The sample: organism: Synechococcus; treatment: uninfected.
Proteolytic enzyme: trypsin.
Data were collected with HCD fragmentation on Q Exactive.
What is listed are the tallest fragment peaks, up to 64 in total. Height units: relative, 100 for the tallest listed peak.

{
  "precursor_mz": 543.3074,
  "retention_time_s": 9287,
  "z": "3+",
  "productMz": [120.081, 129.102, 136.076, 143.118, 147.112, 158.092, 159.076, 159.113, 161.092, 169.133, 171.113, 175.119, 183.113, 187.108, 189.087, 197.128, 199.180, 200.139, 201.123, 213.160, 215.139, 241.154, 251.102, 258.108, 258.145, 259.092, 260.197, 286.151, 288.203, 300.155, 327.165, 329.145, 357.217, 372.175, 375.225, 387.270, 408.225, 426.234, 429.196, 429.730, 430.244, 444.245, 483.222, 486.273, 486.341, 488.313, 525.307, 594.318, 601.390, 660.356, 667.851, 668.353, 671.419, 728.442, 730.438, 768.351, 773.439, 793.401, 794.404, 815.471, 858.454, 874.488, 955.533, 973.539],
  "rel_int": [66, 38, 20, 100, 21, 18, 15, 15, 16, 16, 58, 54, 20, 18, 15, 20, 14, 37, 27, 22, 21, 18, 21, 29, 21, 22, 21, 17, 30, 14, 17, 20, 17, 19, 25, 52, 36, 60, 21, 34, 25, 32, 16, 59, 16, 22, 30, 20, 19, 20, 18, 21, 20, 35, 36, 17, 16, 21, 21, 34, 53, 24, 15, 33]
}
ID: AVEELLGTSGQGVVLR
Confidence in the match: very high
PTMs: none; Elemental formula: C70H122N20O24; Error: +3.9 ppm; Backbone bonds with an ion: 11 of 15
Peak annotations: 175.119 is y1+ | 288.203 is y2+ | 387.270 is y3+ | 486.341 is y4+ | 671.419 is y6+ | 728.442 is y7+ | 815.471 is y8+ | 973.539 is y10+ | 171.113 is b2+ | 300.155 is b3+ | 429.196 is b4+ | 158.092 is y1-NH3+ | 955.533 is y10-H2O+ | 143.118 is a2+ | 372.175 is EEL internal